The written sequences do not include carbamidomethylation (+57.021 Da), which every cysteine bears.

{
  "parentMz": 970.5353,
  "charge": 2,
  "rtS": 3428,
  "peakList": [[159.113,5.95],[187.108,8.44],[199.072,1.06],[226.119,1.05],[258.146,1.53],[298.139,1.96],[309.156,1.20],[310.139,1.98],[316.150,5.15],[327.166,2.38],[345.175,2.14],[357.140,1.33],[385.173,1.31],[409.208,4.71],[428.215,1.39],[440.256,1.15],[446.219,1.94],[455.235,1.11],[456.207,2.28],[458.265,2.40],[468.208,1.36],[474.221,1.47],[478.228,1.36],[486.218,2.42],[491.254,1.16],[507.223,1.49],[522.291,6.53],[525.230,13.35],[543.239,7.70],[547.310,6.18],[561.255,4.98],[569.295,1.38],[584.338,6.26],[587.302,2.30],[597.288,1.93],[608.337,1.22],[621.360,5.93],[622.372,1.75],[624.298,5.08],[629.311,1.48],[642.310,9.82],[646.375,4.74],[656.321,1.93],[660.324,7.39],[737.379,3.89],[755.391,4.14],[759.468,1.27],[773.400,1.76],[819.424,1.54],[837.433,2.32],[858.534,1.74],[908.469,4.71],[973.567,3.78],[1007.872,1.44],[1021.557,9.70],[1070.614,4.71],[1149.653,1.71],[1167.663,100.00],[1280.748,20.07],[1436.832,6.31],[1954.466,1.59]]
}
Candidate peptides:
1. SVESTGVLPPDVLVSEAIK: almost certain, 99%
Chemical formula: C86H146N20O30
Explained intensity: 75%
Source protein: DNA-directed RNA polymerases I and III subunit RPAC1 (POLR1C, O15160)
Organism: Homo sapiens
Residues the ladder does not order: S1-V2, S4-T5, S15-K19
Ion assignments: [(547.310, "y5"), (646.375, "y6 +V"), (759.468, "y7 +L"), (858.534, "y8 +V"), (973.567, "y9 +D"), (1070.614, "y10 +P"), (1167.663, "y11 +P"), (584.338, "y11^2+"), (1280.748, "y12 +L"), (1436.832, "y14 +GV"), (187.108, "b2 +SV"), (316.150, "b3 +E"), (561.255, "b6 +STG"), (660.324, "b7 +V"), (773.400, "b8 +L"), (1149.653, "y11-H2O"), (298.139, "b3-H2O"), (385.173, "b4-H2O"), (486.218, "b5-H2O"), (543.239, "b6-H2O"), (642.310, "b7-H2O"), (755.391, "b8-H2O"), (159.113, "a2"), (258.146, "int(TGV)"), (310.139, "int(PPD)"), (345.175, "int(STGV)"), (409.208, "int(PPDV)"), (522.291, "int(PPDVL)"), (621.360, "int(PPDVLV)")]

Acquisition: Sample source (organism): Homo sapiens. Fragment ions were generated by HCD.